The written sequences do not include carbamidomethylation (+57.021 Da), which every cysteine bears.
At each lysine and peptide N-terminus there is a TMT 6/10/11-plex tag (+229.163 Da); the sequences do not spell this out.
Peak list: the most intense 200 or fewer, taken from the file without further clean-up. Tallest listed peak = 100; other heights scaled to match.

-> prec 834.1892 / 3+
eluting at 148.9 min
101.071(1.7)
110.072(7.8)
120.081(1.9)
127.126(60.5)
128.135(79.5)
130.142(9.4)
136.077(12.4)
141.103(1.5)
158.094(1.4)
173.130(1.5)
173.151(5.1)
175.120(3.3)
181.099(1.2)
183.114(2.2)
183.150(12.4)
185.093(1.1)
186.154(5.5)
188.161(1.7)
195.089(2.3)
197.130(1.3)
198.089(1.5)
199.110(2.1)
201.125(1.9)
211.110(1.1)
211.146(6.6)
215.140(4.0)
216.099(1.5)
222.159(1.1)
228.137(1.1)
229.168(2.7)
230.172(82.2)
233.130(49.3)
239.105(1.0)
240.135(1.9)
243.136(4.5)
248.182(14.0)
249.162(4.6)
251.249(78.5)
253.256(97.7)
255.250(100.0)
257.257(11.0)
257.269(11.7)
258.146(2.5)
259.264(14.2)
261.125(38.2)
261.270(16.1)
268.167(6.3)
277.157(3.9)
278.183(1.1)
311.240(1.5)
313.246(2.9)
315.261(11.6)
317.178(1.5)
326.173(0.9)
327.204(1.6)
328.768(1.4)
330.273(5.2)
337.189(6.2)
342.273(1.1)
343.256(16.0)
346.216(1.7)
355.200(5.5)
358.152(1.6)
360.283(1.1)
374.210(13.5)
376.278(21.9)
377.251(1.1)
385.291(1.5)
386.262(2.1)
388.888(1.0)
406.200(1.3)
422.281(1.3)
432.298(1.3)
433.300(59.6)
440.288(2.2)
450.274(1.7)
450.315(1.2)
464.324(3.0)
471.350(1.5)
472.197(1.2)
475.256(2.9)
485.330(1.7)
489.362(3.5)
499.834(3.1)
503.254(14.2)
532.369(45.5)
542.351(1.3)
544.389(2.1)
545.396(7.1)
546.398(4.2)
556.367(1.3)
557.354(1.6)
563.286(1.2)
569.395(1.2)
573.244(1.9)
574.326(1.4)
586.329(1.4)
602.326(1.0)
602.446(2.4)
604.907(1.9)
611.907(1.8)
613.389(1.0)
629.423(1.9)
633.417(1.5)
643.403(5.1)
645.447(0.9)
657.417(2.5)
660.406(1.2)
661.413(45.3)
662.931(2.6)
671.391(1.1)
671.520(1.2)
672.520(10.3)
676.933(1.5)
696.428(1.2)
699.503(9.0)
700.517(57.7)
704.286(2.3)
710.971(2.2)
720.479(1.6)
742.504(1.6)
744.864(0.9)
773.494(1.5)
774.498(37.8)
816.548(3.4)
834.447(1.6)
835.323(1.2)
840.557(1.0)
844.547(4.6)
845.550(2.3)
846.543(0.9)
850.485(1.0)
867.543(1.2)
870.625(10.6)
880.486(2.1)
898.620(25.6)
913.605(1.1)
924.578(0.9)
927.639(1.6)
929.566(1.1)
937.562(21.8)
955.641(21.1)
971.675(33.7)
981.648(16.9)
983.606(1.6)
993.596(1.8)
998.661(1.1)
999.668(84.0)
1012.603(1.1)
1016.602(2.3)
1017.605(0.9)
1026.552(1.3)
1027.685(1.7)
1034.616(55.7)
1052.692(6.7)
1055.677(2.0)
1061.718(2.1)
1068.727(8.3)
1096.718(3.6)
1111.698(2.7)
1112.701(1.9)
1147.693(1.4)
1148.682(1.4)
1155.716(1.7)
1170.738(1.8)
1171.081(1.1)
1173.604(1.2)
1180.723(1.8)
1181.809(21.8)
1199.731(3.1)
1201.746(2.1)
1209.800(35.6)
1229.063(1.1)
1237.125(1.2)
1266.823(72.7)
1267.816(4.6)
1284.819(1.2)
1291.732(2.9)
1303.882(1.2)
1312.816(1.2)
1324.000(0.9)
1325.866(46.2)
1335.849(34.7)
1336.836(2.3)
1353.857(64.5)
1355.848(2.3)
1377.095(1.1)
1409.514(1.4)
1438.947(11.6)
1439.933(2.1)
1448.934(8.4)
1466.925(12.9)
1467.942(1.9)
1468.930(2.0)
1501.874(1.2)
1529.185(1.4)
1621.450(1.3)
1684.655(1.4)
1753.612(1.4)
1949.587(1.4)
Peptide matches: {"IKPTTPLGSLPYLEVGK": "99%"}
Mods: only the fixed ones
Formula: C109[13C]12H201N22[15N]3O30
Precursor mass error: +6.9 ppm
Explained intensity: 67%
Neutral mass: 2499.546 Da
Residues whose order the peaks leave open: P3-T4
Peaks accounted for:
y(1): 376.278
y(2): 433.300
y(3): 532.369
y(4): 661.413
y(5): 774.498
y(6): 937.562
y(7): 1034.616
y(8): 1147.693
b(1): 343.256
b(2): 700.517
b(4): 898.620
b(5): 999.668
b(6): 1096.718
b(7): 1209.800
b(8): 1266.823
b(9): 1353.857
y(4)-18: 643.403
y(7)-18: 1016.602
b(5)-18: 981.648
b(9)-18: 1335.849
b(9)-17: 1336.836
b(10)-18: 1448.934
b(11)-18^2: 773.494
a(1): 315.261
a(2): 672.520
a(4): 870.625
a(5): 971.675
a(6): 1068.727
a(7): 1181.809
a(9): 1325.866
internal SL-28: 173.130
internal PT-18: 181.099
internal SL-18: 183.114
internal PL-28: 183.150
internal PT: 199.110
internal SL: 201.125
internal PL: 211.146
internal LE-28: 215.140
internal PY-28: 233.130
internal LGS-18: 240.135
internal LE: 243.136
internal YL-28: 249.162
internal LGS: 258.146
internal PY: 261.125
internal PLG: 268.167
internal YL: 277.157
internal PLGS: 355.200
internal LPY: 374.210
internal YLE: 406.200
internal PYLE: 503.254
internal KPT: 556.367
internal PYLEV: 602.326
internal KPTT: 657.417
immonium Y: 136.077
intact tag: 230.172
tag reporter: 127.126
tag reporter: 128.135
tag reporter: 130.142
y(7)-18 isotope: 1017.605
b(8) isotope: 1267.816

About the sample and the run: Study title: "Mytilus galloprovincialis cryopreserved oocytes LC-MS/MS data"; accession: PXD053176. The sample analysed here came from Mytilus galloprovincialis. Recorded for this sample: material: oocytes; multiplexed conditions: seawater control, DMSO 1.5 M, ethylene glycol 1.5 M, each cryoprotectant with flash freezing or monitored slow freezing; fraction: 8. Enzyme: trypsin. Acquired on LTQ Orbitrap Elite.